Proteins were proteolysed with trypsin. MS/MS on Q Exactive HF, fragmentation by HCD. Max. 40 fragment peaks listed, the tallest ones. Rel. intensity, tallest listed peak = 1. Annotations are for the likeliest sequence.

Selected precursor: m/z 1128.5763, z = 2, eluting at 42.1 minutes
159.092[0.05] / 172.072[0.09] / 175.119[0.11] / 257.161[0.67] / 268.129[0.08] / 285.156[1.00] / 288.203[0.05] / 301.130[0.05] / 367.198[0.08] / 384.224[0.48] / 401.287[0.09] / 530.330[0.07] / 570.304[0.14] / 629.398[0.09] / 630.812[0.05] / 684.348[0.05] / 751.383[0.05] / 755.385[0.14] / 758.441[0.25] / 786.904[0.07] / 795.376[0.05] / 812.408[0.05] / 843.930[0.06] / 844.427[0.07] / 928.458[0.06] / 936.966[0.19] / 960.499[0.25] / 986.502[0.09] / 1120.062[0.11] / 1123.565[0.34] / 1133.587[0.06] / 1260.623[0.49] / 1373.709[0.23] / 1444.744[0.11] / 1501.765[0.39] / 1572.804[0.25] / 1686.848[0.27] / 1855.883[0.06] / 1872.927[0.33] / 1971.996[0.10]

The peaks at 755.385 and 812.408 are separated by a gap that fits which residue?
The residue matching the gap of 57.023 is glycine (G), residue mass 57.021.

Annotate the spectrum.
159.092: imm W
172.072: b1
175.119: y1
257.161: a2
268.129: b2-NH3
285.156: b2
288.203: y2
301.130: WN internal
367.198: b3-NH3
384.224: b3
401.287: y3
530.330: y4
570.304: b4
629.398: y5
630.812: y10^2
684.348: b5
751.383: y13^2
755.385: b6
758.441: y6
786.904: y14^2
795.376: b7-NH3
812.408: b7
843.930: y15^2
844.427: y15^2 isotope
928.458: y16-NH3^2
936.966: y16^2
960.499: y8
986.502: y17^2
1120.062: precursor-NH3^2
1123.565: y9
1133.587: b10
1260.623: y10
1373.709: y11
1444.744: y12
1501.765: y13
1572.804: y14
1686.848: y15
1872.927: y16
1971.996: y17

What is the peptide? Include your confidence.
1. [Carbamidomethyl]-NLVWNAGALHYSDEVEIIR (prob. 0.85)
2. something else (prob. 0.15)

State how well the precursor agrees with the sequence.
Error +2.0 ppm vs. calculated m/z 1128.5740.

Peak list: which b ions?
b1, b2, b3, b4, b5, b6, b7 and b10.